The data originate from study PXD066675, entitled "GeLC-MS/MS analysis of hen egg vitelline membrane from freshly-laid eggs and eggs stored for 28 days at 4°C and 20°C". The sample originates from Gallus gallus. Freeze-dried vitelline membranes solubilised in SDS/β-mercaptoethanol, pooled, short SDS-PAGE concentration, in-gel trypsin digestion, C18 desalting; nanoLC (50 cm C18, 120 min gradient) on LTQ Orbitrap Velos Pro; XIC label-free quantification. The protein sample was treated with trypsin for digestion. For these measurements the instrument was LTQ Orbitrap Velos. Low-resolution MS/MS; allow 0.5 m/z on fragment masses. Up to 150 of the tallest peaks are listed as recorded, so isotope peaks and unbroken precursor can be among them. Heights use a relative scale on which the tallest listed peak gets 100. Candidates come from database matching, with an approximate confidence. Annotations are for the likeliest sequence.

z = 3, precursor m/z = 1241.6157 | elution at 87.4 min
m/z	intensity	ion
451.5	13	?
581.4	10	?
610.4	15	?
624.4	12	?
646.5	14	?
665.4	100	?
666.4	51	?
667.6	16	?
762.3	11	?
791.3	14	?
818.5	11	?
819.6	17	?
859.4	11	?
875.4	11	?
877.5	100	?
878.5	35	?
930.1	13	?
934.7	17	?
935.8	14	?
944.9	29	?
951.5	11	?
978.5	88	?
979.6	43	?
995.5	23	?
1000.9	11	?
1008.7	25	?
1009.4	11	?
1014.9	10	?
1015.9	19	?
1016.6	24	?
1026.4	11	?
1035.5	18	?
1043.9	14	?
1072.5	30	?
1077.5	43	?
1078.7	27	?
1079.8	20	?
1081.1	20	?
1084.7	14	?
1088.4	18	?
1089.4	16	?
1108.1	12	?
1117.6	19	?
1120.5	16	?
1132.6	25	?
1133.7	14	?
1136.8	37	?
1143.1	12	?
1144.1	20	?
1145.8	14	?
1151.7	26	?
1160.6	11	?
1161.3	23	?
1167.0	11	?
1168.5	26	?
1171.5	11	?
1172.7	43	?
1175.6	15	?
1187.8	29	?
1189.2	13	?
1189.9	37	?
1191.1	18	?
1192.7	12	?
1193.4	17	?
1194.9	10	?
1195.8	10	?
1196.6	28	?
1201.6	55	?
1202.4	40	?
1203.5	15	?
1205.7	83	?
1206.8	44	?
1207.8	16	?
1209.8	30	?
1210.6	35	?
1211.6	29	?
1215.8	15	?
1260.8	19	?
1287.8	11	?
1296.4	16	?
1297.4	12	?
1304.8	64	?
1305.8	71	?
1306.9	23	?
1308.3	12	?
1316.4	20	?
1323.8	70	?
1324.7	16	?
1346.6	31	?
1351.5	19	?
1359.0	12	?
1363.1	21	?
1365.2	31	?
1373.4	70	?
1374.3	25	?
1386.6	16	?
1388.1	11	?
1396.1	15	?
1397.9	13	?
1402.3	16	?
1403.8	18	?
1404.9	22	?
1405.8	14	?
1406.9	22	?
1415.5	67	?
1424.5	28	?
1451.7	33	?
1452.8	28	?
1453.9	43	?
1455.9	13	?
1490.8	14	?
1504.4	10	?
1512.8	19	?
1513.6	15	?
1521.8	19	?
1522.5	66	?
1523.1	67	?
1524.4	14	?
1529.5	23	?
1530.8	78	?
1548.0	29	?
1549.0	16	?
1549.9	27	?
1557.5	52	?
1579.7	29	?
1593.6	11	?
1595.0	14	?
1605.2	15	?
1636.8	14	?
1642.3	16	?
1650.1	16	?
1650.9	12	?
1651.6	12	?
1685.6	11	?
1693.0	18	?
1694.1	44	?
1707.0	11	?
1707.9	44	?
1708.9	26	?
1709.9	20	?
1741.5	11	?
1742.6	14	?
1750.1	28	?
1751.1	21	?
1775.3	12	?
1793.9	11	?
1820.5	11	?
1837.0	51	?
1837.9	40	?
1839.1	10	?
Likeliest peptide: unassigned